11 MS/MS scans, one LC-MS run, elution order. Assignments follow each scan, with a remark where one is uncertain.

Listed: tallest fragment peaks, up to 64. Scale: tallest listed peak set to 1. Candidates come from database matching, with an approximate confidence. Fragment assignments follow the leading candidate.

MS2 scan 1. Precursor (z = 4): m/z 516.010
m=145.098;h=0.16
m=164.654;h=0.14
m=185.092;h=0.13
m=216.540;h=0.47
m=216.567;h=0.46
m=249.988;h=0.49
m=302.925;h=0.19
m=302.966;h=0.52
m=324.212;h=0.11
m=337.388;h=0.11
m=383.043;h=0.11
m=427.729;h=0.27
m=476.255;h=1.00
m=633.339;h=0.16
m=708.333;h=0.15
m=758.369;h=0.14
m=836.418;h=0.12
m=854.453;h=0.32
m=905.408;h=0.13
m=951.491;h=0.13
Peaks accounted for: 427.729 [y8++], 476.255 [y9++], 708.333 [b7-H2O], 854.453 [y8], 951.491 [y9]
Putative IDs:
1) ETGSHTLQSPAPPSSHSLAR picked at isotope +1 (low)

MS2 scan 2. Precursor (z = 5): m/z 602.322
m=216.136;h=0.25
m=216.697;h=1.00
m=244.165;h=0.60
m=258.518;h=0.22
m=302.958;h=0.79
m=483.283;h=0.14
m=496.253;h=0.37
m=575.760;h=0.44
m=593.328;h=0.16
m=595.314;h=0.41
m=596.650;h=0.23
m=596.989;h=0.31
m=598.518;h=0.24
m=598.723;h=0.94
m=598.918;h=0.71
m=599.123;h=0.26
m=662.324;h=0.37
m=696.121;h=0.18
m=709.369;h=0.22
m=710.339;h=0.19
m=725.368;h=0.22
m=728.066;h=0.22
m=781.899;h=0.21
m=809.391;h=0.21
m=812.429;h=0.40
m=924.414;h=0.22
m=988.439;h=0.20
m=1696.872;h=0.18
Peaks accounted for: 575.760 [y9++], 598.518 [precursor-H2O^5], 598.723 [precursor-H2O^5 iso1], 662.324 [y5], 809.391 [y6], 924.414 [y7]
Putative IDs:
1) EVSKKPASGPGAVVRPPKAPEDFSQNWK picked at isotope +1 (low)

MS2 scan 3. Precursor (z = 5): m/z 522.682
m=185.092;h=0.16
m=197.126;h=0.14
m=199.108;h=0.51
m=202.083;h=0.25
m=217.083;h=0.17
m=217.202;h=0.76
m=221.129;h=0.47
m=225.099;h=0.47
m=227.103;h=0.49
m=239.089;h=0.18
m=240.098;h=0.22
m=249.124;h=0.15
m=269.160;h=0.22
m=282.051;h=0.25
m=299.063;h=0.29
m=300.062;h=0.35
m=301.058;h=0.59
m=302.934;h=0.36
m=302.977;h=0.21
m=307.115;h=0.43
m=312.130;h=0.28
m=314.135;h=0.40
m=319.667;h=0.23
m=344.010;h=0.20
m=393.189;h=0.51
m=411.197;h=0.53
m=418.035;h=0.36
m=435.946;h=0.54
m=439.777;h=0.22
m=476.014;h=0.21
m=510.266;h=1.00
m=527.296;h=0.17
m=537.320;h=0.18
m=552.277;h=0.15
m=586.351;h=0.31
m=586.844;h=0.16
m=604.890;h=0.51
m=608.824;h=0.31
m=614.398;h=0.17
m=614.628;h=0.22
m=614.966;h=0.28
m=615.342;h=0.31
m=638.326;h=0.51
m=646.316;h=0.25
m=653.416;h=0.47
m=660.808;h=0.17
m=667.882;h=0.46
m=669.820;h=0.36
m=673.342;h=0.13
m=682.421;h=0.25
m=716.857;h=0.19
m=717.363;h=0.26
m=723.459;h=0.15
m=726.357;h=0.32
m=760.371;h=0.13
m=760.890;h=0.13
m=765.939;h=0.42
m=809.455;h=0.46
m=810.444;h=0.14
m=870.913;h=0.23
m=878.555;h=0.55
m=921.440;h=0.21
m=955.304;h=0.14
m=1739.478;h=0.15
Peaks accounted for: 225.099 [b2], 269.160 [y2], 312.130 [b3], 314.135 [internal PES], 319.667 [b6++], 393.189 [b4-H2O], 411.197 [b4], 439.777 [y8++], 510.266 [b5], 586.351 [y11++], 615.342 [y17+++], 638.326 [b6], 667.882 [y12++], 682.421 [y6], 760.371 [b14-H2O++], 765.939 [y14++], 809.455 [y15++], 878.555 [y8]
Putative IDs:
1) SHSVVQQPESPVYVGHPVSVVKLH (very high)
Protein: Transcription factor E2F7 (E2F7, Q96AV8); Species: Homo sapiens; Stretches of unproven order: S1-H2, P8-E9, P11-V12, V14-H16, P17-V18, S19-K22, L23-H24

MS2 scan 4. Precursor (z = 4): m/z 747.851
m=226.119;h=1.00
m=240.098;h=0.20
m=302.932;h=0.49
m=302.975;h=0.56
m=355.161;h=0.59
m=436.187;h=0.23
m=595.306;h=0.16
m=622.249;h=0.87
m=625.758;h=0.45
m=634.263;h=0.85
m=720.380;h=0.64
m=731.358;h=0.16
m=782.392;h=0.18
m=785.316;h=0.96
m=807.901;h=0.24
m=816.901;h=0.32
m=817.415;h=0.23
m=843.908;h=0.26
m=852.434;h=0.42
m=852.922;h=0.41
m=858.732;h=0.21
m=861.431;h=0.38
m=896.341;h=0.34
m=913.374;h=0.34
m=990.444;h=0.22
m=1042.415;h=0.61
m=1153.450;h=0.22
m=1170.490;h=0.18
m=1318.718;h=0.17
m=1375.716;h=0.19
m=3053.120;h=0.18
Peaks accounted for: 226.119 [internal PQ], 355.161 [internal PQE], 436.187 [y4], 622.249 [y6], 625.758 [y11-NH3++], 634.263 [y11++], 782.392 [b14++], 785.316 [y7], 816.901 [b15-H2O++], 817.415 [b15-NH3++], 852.434 [b16-H2O++], 852.922 [b16-NH3++], 861.431 [b16++], 896.341 [y8-NH3], 913.374 [y8], 1042.415 [y9], 1153.450 [y10-NH3], 1170.490 [y10], 1375.716 [b12]
Putative IDs:
1) FGDKDSKLLLEETSSAPQEQYGECGEK (high)
Protein: Histone acetyltransferase KAT6A (KAT6A, Q92794); Species: Homo sapiens; Stretches of unproven order: F1-E12, T13-S14, S15-A16, G22-E23, C24-K27

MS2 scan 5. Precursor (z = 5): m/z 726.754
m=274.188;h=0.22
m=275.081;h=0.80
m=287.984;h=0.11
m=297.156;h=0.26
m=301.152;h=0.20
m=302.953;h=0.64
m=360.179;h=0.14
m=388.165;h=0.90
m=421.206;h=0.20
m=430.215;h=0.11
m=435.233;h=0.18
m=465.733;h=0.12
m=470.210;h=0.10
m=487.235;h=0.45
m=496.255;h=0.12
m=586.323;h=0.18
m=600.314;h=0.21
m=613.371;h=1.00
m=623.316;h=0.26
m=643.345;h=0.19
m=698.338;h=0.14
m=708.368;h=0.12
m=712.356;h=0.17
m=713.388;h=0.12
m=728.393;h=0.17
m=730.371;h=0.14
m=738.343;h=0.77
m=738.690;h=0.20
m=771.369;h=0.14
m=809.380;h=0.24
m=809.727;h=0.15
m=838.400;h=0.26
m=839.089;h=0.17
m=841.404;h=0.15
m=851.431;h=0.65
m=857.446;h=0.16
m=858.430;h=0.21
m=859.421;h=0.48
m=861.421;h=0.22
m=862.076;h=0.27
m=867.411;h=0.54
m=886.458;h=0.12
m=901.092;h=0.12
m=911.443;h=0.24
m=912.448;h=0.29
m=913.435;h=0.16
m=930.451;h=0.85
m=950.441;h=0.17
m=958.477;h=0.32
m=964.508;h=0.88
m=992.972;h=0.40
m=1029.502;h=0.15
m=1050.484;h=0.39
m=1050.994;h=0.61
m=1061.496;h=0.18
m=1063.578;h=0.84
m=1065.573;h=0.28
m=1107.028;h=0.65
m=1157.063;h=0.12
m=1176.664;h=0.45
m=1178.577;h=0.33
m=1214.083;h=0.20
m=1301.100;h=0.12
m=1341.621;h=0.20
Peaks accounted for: 274.188 [y2], 301.152 [internal SNV], 421.206 [b8-H2O++], 430.215 [b8++], 465.733 [b9++], 586.323 [b5], 613.371 [y5], 643.345 [b6], 712.356 [b7-H2O], 728.393 [y6], 730.371 [b7], 738.343 [y19+++], 771.369 [y20+++], 809.380 [y21+++], 838.400 [y22+++], 841.404 [b8-H2O], 857.446 [y7], 859.421 [b8], 867.411 [y23+++], 911.443 [y16++], 912.448 [b9-H2O], 913.435 [b9-NH3], 930.451 [b9], 958.477 [y8], 992.972 [y17++], 1029.502 [b10], 1050.484 [y18++], 1050.994 [y18++ iso1], 1107.028 [y19++], 1178.577 [y10], 1341.621 [y11]
Putative IDs:
1) NKETLGSEAVSSNVIDYGHASKYGYTEDPLEVR picked at isotope +1 (low)
2) NKETLGSEAVSSN[+0.9840]VIDYGHASKYGYTEDPLEVR (very low)
Protein: Zinc finger protein 638 (ZNF638, Q14966); Species: Homo sapiens

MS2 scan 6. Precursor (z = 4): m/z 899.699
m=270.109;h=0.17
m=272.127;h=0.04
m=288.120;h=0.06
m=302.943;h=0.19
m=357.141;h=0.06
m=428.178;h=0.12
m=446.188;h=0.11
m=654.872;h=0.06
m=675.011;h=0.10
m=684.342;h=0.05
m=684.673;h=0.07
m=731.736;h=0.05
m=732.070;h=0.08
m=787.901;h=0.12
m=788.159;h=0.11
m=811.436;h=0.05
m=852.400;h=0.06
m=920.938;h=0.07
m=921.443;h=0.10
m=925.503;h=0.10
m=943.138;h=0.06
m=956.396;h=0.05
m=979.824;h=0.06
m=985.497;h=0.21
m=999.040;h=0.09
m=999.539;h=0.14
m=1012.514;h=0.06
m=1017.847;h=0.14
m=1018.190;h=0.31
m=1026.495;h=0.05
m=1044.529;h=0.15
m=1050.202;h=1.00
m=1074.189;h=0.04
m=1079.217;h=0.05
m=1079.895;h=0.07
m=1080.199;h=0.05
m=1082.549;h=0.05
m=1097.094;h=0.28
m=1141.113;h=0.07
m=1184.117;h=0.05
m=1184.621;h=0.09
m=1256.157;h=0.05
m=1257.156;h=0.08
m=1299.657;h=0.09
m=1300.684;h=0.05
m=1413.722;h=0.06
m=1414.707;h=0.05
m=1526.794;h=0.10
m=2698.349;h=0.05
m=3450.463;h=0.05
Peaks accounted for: 270.109 [b3-H2O], 272.127 [internal SSP], 288.120 [b3], 428.178 [b5-H2O], 446.188 [b5], 654.872 [y13++], 731.736 [y20+++], 732.070 [y20+++ iso1], 811.436 [y8], 925.503 [y17++], 985.497 [y10], 999.040 [y18++], 999.539 [y18++ iso1], 1017.847 [y29+++], 1018.190 [y29+++ iso1], 1050.202 [y30+++], 1079.217 [y31+++], 1097.094 [y20++], 1184.117 [y22++], 1184.621 [y22++ iso1], 1256.157 [y24++], 1299.657 [y25++], 1413.722 [y27++]
Putative IDs:
1) GTEASPPQNNSGSSSPVFTFRHPLLSSGGPQSPLR picked at isotope +2 (moderate)

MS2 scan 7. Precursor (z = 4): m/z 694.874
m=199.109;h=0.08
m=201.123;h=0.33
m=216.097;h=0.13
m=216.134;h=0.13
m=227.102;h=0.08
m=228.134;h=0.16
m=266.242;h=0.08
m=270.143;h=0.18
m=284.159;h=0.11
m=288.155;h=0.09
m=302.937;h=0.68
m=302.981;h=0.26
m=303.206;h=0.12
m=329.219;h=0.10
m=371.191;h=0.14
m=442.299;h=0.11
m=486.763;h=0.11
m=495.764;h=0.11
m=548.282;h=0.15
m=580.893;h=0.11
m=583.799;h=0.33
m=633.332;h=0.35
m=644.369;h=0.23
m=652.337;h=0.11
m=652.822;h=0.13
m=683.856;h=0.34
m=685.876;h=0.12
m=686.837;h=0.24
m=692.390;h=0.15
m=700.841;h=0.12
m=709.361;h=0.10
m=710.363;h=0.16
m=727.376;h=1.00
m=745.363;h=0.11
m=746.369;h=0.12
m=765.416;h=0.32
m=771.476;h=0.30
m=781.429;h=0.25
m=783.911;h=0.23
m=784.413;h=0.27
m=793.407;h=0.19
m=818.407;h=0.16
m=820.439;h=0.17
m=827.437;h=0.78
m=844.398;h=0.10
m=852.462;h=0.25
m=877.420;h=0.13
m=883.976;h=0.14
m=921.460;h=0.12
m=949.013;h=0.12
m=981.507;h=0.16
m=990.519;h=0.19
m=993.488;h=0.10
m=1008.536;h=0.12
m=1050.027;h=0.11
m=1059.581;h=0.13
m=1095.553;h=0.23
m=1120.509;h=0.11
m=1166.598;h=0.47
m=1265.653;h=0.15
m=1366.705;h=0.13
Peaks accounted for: 201.123 [b2], 216.097 [internal SQ], 216.134 [internal SK], 228.134 [internal NL], 270.143 [internal SLS-H2O], 288.155 [internal SLS], 303.206 [y3], 329.219 [b3], 442.299 [b4], 495.764 [b9-H2O++], 548.282 [y10++], 583.799 [y11++], 633.332 [y12++], 644.369 [y6], 652.337 [y19+++], 683.856 [y13++], 692.390 [b6], 727.376 [y14++], 781.429 [y7], 783.911 [y15++], 784.413 [y15++ iso1], 827.437 [y16++], 852.462 [y8], 883.976 [y17++], 981.507 [y9], 990.519 [b9-H2O], 1008.536 [b9], 1095.553 [y10], 1166.598 [y11], 1265.653 [y12], 1366.705 [y13]
Putative IDs:
1) LSKIYSQSTLSLSTVANEAHNNLGVK picked at isotope +2 (very high)
Protein: Calmodulin-regulated spectrin-associated protein 3 (CAMSAP3, Q9P1Y5); Species: Homo sapiens; Stretches of unproven order: L1-S2, Y5-S6, S8-T9, N21-L23, G24-K26

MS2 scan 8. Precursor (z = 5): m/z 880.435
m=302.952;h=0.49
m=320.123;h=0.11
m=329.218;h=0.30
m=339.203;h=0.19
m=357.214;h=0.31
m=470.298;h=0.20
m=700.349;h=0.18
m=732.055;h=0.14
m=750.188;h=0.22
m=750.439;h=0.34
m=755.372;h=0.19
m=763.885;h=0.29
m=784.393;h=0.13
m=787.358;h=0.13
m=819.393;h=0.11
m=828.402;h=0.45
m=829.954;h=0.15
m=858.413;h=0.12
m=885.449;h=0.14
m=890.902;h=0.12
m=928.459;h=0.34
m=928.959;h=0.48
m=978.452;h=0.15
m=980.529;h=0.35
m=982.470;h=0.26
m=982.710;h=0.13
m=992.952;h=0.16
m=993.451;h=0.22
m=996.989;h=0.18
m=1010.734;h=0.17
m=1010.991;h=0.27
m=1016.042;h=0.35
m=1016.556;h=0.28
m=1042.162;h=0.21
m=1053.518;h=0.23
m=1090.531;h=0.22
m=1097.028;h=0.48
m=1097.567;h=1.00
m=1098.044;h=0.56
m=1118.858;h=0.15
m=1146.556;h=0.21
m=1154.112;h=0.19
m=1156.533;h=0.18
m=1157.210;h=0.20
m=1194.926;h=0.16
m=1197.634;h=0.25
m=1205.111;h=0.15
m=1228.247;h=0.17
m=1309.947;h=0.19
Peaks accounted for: 329.218 [a4], 339.203 [b4-H2O], 357.214 [b4], 470.298 [b5], 755.372 [y13-NH3++], 763.885 [y13++], 819.393 [y14-H2O++], 828.402 [y14++], 928.459 [y16++], 928.959 [y16++ iso1], 1053.518 [y18++], 1097.028 [y19++], 1146.556 [y20++], 1156.533 [y31+++]
Putative IDs:
1) SLGVLPFTLNSGSPEKTC[+57.0215]SQVSSYSLEQESNGEIEHVTKR picked at isotope +3 (low)
2) SLGVLPFTLN[+0.9840]SGSPEKTC[+57.0215]SQVSSYSLEQESNGEIEHVTKR picked at isotope +2 (very low)

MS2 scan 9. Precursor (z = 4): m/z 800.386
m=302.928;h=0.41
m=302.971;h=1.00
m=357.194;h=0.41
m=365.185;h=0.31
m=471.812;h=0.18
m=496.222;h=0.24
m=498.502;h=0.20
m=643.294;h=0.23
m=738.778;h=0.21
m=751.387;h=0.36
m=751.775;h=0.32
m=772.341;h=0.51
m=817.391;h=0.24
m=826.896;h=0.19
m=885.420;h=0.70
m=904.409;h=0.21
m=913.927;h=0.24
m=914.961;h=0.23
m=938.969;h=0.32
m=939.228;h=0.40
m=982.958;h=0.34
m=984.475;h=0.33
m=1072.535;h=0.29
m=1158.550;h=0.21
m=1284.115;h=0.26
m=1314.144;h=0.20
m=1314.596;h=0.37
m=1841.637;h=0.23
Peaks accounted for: 357.194 [internal PMK], 365.185 [y3], 496.222 [y4], 643.294 [y5], 772.341 [y6], 885.420 [y7], 1158.550 [y10], 1314.596 [y12-H2O]
Putative IDs:
1) NVPMKPPDEAKVGDTLGDSSSSVLEFMSMK picked at isotope +2 (low)
2) N[+0.9840]VPMKPPDEAKVGDTLGDSSSSVLEFMSMK picked at isotope +1 (very low)

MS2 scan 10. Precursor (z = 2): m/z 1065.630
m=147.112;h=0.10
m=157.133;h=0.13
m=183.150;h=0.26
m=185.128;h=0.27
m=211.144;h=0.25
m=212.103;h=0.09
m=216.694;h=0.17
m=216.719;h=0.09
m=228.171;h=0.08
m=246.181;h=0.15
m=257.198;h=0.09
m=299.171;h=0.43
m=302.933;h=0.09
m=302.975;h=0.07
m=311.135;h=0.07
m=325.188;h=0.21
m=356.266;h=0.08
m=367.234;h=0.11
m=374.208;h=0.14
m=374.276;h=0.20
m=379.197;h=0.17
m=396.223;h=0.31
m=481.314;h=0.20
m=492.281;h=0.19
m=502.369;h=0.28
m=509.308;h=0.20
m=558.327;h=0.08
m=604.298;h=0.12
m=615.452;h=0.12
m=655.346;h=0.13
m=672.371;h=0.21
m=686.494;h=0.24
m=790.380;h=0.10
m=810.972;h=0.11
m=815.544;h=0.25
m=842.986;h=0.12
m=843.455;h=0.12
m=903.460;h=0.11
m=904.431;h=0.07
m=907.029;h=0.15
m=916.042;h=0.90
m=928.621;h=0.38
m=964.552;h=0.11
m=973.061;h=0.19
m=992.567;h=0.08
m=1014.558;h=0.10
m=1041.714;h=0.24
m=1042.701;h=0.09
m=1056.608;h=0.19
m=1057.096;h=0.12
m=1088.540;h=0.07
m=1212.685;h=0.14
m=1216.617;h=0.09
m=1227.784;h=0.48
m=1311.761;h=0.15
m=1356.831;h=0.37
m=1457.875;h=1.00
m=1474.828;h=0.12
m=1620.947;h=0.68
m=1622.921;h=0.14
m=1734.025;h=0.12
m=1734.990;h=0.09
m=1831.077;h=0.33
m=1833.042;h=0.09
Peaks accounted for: 147.112 [y1], 157.133 [a2], 183.150 [internal PL-CO], 185.128 [b2], 211.144 [internal PL], 212.103 [internal NP], 228.171 [y2-H2O], 246.181 [y2], 257.198 [internal KK], 299.171 [b3], 325.188 [internal NPL], 356.266 [y3-H2O], 374.208 [internal PLY], 374.276 [y3], 379.197 [b4-NH3], 396.223 [b4], 481.314 [a5], 492.281 [b5-NH3], 502.369 [y4], 509.308 [b5], 604.298 [internal PLYTE], 615.452 [y5], 655.346 [b6-NH3], 672.371 [b6], 686.494 [y6], 790.380 [internal PLYTEW], 810.972 [y13++], 815.544 [y7], 907.029 [y15-H2O++], 916.042 [y15++], 928.621 [y8], 964.552 [y16-NH3++], 973.061 [y16++], 1041.714 [y9], 1056.608 [precursor-NH3++], 1088.540 [b9], 1227.784 [y10], 1356.831 [y11], 1457.875 [y12], 1620.947 [y13], 1734.025 [y14], 1831.077 [y15]
Putative IDs:
1) LANPLYTEWILEAIKKVK picked at isotope +1 (high)
Protein: Histone acetyltransferase KAT6A (KAT6A, Q92794); Species: Homo sapiens; Stretches of unproven order: L1-A2

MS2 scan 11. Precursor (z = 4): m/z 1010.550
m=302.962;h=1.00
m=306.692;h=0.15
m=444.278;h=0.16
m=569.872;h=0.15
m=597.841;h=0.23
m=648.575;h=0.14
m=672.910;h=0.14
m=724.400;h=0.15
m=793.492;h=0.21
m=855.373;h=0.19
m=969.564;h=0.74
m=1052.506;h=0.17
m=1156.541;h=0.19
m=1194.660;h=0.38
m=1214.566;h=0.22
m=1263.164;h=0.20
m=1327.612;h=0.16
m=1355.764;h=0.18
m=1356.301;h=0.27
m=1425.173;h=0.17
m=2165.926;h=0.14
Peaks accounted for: 444.278 [y4], 597.841 [y11++], 855.373 [b8], 969.564 [y9], 1194.660 [y11], 1214.566 [b11], 1355.764 [y25++]
Putative IDs:
1) VEGEVDPEPVYIPTPSVIEPMKPLLLPQPEVLSPTVK picked at isotope +2 (low)

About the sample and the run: Sample species: Homo sapiens. Affinity purification–mass spectrometry to identify interaction partners of the histone acetyltransferase KAT6A. FLAG-HA-tagged wild-type KAT6A, a winged helix WH1 KQ-AA DNA-binding mutant and a FLAG-HA-GFP control were stably expressed in HEK293 cells and immunoprecipitated, in biological triplicates. The sample: strain: HEK293; material: cells; extract: FLAG immunoprecipitation. The proteins were cleaved with trypsin. Setup: Q Exactive HF, HCD.